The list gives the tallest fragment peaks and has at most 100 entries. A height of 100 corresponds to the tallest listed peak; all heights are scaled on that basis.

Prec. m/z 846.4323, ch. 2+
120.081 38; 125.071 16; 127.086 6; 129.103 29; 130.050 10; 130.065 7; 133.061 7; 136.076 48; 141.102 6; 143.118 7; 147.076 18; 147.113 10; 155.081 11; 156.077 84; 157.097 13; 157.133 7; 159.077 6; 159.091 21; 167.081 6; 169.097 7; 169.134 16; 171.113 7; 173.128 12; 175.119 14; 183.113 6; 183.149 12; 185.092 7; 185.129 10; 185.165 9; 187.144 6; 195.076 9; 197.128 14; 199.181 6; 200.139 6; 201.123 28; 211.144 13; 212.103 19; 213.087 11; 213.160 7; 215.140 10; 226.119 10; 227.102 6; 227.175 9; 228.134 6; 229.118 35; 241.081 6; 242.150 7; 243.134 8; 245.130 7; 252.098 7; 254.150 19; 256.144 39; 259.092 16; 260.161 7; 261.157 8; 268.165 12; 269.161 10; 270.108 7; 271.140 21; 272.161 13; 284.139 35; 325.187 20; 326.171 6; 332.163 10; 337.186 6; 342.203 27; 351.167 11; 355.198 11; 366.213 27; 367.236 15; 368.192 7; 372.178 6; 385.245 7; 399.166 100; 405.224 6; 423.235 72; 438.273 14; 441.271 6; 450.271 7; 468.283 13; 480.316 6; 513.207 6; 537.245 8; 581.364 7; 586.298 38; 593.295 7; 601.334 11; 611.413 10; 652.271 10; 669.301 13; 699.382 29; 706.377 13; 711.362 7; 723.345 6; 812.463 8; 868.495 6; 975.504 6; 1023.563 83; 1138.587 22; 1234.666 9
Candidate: VGNPWDPNILYGPLH, almost certain
Modifications: none | Elemental formula: C80H114N20O21 | Precursor error: +2.0 ppm | Intensity explained: 48% | Bonds covered: 12 of 14 | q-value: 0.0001 | Taxon: Mus musculus | Observed mass: 1690.850 Da
Annotated peaks: 156.08 is y1 +H | 269.16 is y2 +L | 366.21 is y3 +P | 423.24 is y4 +G | 586.30 is y5 +Y | 699.38 is y6 +L | 812.46 is y7 +I | 1023.56 is y9 +PN | 1138.59 is y10 +D | 711.36 is y12^2 +PW | 157.10 is b2 +VG | 271.14 is b3 +N | 368.19 is b4 +P | 669.30 is b6 +WD | 405.22 is y4-18 | 351.17 is b4-17 | 537.25 is b5-17 | 652.27 is b6-17 | 129.10 is a2 | 268.17 is GPL internal | 325.19 is PNI internal | 399.17 is PWD internal | 438.27 is PNIL internal | 513.21 is NPWD internal | 601.33 is PNILY internal | 723.35 is PWDPNI internal | 136.08 is Y immonium | 159.09 is W immonium

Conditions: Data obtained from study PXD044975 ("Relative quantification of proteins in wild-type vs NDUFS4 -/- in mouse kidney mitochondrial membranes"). The material is from Mus musculus. The sample: material: kidney mitochondrial membranes; genotype: Ndufs4 knockout (-/-); health: Leigh syndrome model; time: age 4-5 weeks. Protein digestion was performed with trypsin. Fragmentation: HCD; instrument: Q Exactive HF.